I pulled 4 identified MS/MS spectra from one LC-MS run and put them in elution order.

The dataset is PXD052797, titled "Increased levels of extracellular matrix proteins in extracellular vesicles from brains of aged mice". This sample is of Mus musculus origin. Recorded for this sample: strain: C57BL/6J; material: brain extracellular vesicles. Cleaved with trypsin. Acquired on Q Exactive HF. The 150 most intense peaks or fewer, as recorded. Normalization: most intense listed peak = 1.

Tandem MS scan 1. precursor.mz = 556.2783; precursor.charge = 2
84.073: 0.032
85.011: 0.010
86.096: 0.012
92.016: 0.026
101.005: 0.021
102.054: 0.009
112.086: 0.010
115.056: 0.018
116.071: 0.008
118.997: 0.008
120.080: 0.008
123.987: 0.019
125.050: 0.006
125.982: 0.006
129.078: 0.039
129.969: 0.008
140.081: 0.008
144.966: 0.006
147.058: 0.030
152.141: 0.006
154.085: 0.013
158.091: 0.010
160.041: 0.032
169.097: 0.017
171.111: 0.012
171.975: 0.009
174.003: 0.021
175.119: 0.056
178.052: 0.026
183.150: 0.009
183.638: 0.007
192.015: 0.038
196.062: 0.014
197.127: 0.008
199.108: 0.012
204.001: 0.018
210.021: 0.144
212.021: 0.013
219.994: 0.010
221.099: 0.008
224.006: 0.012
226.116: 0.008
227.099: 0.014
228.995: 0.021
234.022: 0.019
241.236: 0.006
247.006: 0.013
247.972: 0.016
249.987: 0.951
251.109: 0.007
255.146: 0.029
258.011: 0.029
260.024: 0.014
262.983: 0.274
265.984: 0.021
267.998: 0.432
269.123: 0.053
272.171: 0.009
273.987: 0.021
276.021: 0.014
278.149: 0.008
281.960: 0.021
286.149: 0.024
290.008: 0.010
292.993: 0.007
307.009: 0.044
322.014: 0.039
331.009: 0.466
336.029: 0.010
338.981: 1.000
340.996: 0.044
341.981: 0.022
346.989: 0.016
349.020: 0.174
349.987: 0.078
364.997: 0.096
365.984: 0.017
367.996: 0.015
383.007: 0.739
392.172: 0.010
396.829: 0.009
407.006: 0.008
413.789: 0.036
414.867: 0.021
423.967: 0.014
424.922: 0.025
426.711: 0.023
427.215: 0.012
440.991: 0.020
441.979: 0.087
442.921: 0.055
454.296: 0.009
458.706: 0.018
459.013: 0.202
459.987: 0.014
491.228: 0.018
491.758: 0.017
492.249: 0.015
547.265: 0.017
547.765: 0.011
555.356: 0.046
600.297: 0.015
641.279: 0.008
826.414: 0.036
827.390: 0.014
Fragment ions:
y(1)+ 175.119
y(2)+ 272.171
y(7)+ 826.414
y(8)++ 491.758
b(2)+ 286.149
b(5)+ 641.279
y(1)-NH3+ 158.091
y(2)-NH3+ 255.146
b(2)-NH3+ 269.123
a(1)+ 102.054
p-H2O++ 547.265
immonium R-NH3 112.086
p-H2O++ isotope 547.765
Likeliest peptide: ERPEEQAPR
Assignment confidence: fairly high
Modifications: none; Mass error: +0.2 ppm; Explained intensity: 5%; Protein: Ryanodine receptor 2 (Ryr2, E9Q401); Taxon: Mus musculus; Precursor neutral mass: 1110.542 Da

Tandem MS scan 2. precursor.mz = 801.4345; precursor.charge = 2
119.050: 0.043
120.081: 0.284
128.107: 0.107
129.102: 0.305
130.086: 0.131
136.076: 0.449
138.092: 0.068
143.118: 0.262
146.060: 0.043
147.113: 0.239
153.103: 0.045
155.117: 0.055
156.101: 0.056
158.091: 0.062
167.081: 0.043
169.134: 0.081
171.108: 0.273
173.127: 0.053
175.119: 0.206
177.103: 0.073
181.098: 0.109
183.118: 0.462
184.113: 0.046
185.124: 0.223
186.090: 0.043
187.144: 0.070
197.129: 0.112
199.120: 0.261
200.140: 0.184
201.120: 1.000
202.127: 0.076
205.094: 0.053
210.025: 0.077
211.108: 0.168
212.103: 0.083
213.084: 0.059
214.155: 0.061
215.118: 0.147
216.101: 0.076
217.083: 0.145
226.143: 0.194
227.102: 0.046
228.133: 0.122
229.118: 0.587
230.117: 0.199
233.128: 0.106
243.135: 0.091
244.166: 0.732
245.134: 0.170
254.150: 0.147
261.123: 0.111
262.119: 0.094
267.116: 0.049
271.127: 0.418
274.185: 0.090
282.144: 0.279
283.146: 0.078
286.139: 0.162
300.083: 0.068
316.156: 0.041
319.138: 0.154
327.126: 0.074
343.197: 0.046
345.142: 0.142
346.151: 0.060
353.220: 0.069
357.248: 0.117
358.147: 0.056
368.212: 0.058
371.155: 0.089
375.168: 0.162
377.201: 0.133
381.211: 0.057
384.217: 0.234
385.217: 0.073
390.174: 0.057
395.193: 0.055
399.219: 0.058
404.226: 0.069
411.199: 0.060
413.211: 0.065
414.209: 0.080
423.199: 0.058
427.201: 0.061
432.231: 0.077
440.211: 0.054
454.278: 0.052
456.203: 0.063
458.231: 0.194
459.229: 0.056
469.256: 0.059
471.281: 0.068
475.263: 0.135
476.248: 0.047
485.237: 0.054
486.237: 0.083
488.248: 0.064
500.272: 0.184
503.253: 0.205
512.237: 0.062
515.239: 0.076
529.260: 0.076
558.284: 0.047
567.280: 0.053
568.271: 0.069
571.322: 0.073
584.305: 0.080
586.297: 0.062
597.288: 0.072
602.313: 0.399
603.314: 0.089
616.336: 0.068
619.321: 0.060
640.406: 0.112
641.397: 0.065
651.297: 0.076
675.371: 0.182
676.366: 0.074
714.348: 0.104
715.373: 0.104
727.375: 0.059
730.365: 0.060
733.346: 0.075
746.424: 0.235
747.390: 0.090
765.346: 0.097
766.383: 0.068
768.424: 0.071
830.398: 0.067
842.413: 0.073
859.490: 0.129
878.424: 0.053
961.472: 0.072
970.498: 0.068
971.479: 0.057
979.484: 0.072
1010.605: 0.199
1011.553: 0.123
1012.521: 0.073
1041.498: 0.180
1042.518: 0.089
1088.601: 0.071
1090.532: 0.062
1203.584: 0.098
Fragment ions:
y(1)+ 147.113
y(2)+ 244.166
y(3)+ 357.248
y(4)+ 471.281
y(6)+ 675.371
y(7)+ 746.424
y(8)+ 859.490
y(10)+ 1088.601
y(11)++ 602.313
b(2)+ 229.118
b(4)+ 399.219
y(1)-H2O+ 129.102
y(1)-NH3+ 130.086
b(2)-H2O+ 211.108
b(3)-H2O+ 282.144
b(4)-H2O+ 381.211
b(6)-H2O+ 597.288
a(2)+ 201.120
internal AVD 286.139
internal GFN 319.138
internal DTQ-H2O 327.126
internal TQL 343.197
internal DTQ 345.142
internal AGFN 390.174
immonium F 120.081
b(3)-H2O+ isotope 283.146
Likeliest peptide: EVAVDTQLAGFNLPK
Assignment confidence: high
Modifications: none; Mass error: +5.2 ppm; Explained intensity: 33%; Protein: unspecific monooxygenase (Cyp2j9, Q9CRQ9); Taxon: Mus musculus; Precursor neutral mass: 1600.854 Da

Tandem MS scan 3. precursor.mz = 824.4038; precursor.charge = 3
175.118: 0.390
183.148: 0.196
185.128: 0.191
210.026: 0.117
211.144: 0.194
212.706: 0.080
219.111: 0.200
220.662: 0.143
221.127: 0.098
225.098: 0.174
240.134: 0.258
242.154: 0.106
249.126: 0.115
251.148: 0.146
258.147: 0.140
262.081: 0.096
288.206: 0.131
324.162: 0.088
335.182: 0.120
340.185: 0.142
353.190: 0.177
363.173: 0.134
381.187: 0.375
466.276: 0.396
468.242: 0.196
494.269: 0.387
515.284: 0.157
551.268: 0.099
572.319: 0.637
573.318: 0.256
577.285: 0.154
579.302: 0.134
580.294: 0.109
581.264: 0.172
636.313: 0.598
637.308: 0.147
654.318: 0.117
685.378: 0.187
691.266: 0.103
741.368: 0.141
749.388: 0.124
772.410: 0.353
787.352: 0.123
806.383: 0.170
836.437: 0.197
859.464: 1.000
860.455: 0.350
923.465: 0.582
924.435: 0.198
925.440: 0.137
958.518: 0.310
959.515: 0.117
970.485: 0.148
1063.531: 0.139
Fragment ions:
y(1)+ 175.118
y(2)+ 288.206
y(5)+ 579.302
y(6)+ 636.313
y(7)+ 749.388
y(8)+ 836.437
y(9)+ 923.465
b(7)+ 741.368
b(9)+ 970.485
y(6)-CH4SO+ 572.319
y(9)-CH4SO+ 859.464
internal SLG-H2O 240.134
internal SLG 258.147
internal PLE 340.185
internal PLEQ 468.242
y(6)-CH4SO+ isotope 573.318
Likeliest peptide: GSEKPLEQTFANM[+15.9949]VSSLGSGM[+15.9949]IR
Assignment confidence: fairly high
Modifications: oxidation on M13 and oxidation on M21; Mass error: +2.6 ppm; Explained intensity: 43%; Protein: Phosphatidylinositol-3-phosphatase SAC1 (Sacm1l, Q9EP69); Taxon: Mus musculus; Precursor neutral mass: 2470.190 Da

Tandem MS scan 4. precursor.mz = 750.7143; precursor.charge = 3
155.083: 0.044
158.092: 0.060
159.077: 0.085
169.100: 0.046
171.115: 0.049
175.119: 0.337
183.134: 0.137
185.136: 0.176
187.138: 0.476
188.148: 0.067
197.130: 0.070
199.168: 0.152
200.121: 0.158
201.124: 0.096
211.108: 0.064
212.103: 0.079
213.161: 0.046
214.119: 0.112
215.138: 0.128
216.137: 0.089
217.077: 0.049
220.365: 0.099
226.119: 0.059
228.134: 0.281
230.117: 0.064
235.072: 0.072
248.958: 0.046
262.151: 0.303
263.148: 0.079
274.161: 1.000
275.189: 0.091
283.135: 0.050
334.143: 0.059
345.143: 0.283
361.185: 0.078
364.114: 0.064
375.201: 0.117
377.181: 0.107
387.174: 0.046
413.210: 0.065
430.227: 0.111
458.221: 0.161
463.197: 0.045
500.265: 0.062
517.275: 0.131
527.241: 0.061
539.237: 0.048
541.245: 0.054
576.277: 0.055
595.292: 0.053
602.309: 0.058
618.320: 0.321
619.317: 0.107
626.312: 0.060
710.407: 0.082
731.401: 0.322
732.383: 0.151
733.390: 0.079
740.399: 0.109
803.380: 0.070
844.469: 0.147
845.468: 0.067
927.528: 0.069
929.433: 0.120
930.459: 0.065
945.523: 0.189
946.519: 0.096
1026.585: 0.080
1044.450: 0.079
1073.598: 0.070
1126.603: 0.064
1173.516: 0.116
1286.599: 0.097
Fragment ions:
y(1)+ 175.119
y(4)+ 517.275
y(5)+ 618.320
y(6)+ 731.401
y(8)+ 945.523
y(9)+ 1073.598
b(2)+ 159.077
b(4)+ 345.143
b(5)+ 458.221
y(1)-NH3+ 158.092
y(8)-H2O+ 927.528
y(10)-H2O+ 1126.603
b(6)-H2O+ 527.241
b(7)-H2O+ 626.312
internal SVM[+15.9949] 334.143
y(8)+ isotope 946.519
Likeliest peptide: TGDAISVM[+15.9949]SEVAQTLLTQDVR
Assignment confidence: fairly high
Modifications: oxidation on M8; Mass error: +0.1 ppm; Explained intensity: 27%; Protein: 1-acyl-sn-glycerol-3-phosphate acyltransferase alpha (Agpat1, O35083); Taxon: Mus musculus; Precursor neutral mass: 2249.121 Da